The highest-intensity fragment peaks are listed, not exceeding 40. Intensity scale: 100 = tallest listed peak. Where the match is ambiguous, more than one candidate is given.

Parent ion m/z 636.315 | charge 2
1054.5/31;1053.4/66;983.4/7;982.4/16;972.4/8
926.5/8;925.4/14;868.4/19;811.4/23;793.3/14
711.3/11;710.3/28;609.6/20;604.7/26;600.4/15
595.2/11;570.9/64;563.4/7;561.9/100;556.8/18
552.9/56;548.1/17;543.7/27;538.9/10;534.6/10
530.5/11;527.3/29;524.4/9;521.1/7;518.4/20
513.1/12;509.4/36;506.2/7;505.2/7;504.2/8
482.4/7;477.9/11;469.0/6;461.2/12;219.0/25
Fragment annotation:
- b(12), 1053.4
- b(13)^2+, 570.9
- b(12) iso1, 1054.5
- b(12)^2+, 527.3
- b(7), 710.3
- y(2), 219.0
- b(8), 811.4
- b(9), 868.4
- b(11), 982.4
- b(10), 925.4
- b(8)-18, 793.3
- y(6), 461.2
- y(11)-18^2+, 477.9
- a(6), 595.2
- b(7) iso1, 711.3
- b(10) iso1, 926.5
- y(11), 972.4
- b(11) iso1, 983.4
Hits:
1. DALSHVSTGGGASL (99%)
Modified residues: none | Elemental formula: C52H86N16O21 | Calculated monoisotopic mass: 1270.6153 Da | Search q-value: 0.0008 | Protein's organism: Schizosaccharomyces pombe | Cleavage: one end was not made by the enzyme | Residues the ladder does not order: D1-L3, S4-S7

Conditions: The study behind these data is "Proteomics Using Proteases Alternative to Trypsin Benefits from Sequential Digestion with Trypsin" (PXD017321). Species sampled: Schizosaccharomyces pombe OY26. Sample details: strain: oy26; material: whole cell lysate; extract: in-gel digest with AspN. Cleavage enzyme: Asp-N. Spectra from LTQ Orbitrap Elite, fragmentation method CID. Fragment masses are of low resolution, good to about 0.5 m/z.